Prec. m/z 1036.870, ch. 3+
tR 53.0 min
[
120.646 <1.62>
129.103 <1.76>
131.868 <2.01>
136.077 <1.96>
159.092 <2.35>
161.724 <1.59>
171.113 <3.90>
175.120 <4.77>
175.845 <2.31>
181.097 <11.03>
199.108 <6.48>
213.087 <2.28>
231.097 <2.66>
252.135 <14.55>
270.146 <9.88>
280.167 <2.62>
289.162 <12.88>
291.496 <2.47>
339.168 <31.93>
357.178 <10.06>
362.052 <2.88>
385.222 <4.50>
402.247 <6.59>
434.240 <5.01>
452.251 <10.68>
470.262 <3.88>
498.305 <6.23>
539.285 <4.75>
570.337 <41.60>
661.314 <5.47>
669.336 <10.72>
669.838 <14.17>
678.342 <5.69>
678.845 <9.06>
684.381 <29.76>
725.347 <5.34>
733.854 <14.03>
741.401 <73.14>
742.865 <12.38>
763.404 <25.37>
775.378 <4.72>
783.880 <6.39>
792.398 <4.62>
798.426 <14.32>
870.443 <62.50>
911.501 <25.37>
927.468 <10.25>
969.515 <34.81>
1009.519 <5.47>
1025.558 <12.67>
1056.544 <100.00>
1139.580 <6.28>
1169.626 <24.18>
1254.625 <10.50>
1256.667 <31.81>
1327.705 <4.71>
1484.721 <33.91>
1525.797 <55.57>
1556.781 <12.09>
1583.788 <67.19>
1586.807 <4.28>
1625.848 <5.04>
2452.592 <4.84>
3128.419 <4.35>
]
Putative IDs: {"RLDLWNLNNDTEVPTASISVEGNPALNR": 0.99}
Monoisotopic mass: 3107.5636 Da | Explained intensity: 86% | Bonds covered: 22 of 27 | Protein: Cytoplasmic dynein 1 intermediate chain 2 (DYNC1I2, Q13409) | Organism: Homo sapiens | Order taken from the database: R1-D3, P14-T15, G22-N23, P24-A25
Ions assigned: 1056.54 y10; 741.40 y7; 1583.79 b13; 870.44 y8; 1525.80 y15; 570.34 y5; 969.52 y9; 1484.72 b12; 1256.67 y12; 684.38 b5; 763.40 y15 2+; 911.50 b7; 1169.63 y11; 252.14 internal PTA-H2O; 798.43 b6; 669.84 b11-NH3 2+; 733.85 b12-H2O 2+; 289.16 y2; 1025.56 b8; 742.87 b12 2+; 181.10 internal PT-H2O; 669.34 b11-H2O 2+; 1254.63 b10; 357.18 internal PTAS; 270.15 internal PTA; 678.85 b11 2+ isotope; 402.25 y3; 199.11 internal PT; 783.88 b13-NH3 2+; 1139.58 b9; 498.31 b4; 678.34 b11 2+; 175.12 y1; 1327.71 y13; 792.40 b13 2+; 385.22 b3; 171.11 internal PT-CO; 470.26 internal PTASI; 231.10 internal TE; 159.09 immonium W; 213.09 internal TE-H2O

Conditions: The sample was sourced from Homo sapiens. Peptide fragmentation: HCD.